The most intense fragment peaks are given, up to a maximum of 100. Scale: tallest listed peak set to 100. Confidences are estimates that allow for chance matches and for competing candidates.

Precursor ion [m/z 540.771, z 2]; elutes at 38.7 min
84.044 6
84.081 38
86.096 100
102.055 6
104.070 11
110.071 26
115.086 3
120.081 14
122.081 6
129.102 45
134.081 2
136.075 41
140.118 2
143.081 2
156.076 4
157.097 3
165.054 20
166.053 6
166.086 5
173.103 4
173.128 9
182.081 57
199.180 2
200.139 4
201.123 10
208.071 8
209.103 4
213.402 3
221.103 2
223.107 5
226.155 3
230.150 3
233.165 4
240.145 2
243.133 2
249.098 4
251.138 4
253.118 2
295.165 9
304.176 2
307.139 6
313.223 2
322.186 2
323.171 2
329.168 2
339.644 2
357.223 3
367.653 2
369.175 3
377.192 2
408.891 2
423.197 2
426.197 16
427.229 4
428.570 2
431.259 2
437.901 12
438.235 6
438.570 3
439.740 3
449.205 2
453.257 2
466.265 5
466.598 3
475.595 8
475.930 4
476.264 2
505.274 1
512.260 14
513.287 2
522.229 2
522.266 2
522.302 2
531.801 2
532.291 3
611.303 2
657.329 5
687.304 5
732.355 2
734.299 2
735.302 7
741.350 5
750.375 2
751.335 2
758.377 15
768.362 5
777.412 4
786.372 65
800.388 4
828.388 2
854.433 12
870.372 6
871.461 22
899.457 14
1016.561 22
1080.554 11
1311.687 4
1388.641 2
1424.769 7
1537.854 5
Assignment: VTREGNELY (0.98)
Molecular formula: C46H73N13O17
Backbone bonds with an ion: 5 of 8
Source protein: Phosphatidylserine decarboxylase proenzyme, mitochondrial (PISD, Q9UG56)
Position in protein: 244-252
Organism: Homo sapiens
Observed mass: 1079.527 Da
Interpreted peaks:
84.044: immonium E-H2O
86.096: immonium L/I
102.055: immonium E
136.075: immonium Y
173.128: a2
182.081: y1
201.123: b2
295.165: y2
329.168: b6^2
357.223: b3
657.329: b6
758.377: a7
768.362: b7-H2O
786.372: b7
871.461: a8
899.457: b8

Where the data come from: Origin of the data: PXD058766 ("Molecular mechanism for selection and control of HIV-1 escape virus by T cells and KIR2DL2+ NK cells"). Organisms in this study: Homo sapiens and Human immunodeficiency virus 1. Sample conditions: strain: CD4.221-C*12:02; material: B lymphoblastoid cells; treatment: HIV-1 NL4-3 infection; genotype: virus wild type; time: 3 days post infection; extract: HLA class I peptides (W6/32 immunoprecipitation); fraction: odd fraction pool. Which protease was used? None; the peptides were measured undigested. Spectra from Q Exactive HF.